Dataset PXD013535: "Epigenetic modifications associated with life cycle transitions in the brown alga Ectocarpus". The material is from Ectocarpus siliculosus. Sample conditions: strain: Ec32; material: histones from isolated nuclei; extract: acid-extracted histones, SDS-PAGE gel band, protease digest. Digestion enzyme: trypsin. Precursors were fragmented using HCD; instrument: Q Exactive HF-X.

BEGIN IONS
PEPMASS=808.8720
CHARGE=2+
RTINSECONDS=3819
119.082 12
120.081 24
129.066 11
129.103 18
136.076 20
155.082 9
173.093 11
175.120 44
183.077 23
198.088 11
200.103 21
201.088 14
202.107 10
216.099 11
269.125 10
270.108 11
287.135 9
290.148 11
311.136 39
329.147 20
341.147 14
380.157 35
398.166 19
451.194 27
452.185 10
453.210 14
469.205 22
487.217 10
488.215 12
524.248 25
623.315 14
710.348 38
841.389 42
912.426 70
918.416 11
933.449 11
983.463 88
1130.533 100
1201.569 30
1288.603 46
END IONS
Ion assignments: 175.120 = y1+, 290.148 = y2+, 453.210 = y3+, 524.248 = y4+, 623.315 = y5+, 710.348 = y6+, 841.389 = y7+, 912.426 = y8+, 983.463 = y9+, 1130.533 = y10+, 1201.569 = y11+, 1288.603 = y12+, 201.088 = b2+, 329.147 = b3+, 487.217 = b5+, 183.077 = b2-H2O+, 311.136 = b3-H2O+, 398.166 = b4-H2O+, 469.205 = b5-H2O+, 173.093 = a2+, 198.088 = int. QS-H2O, 200.103 = int. AQ, 216.099 = int. QS, 269.125 = int. AQS-H2O, 287.135 = int. AQS, 120.081 = imm(F), 136.076 = imm(Y)
Rank 1: EAQSAFAAMSVAYDR
Estimated confidence: 0.99
Other possibilities: nothing close
Mods: none
Molecular formula: C69H105N19O24S
Monoisotopic mass: 1615.7301 Da
Explained intensity: 80%
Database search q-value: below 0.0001
Neutral mass: 1615.729 Da
Order not shown by the fragments: E1-A2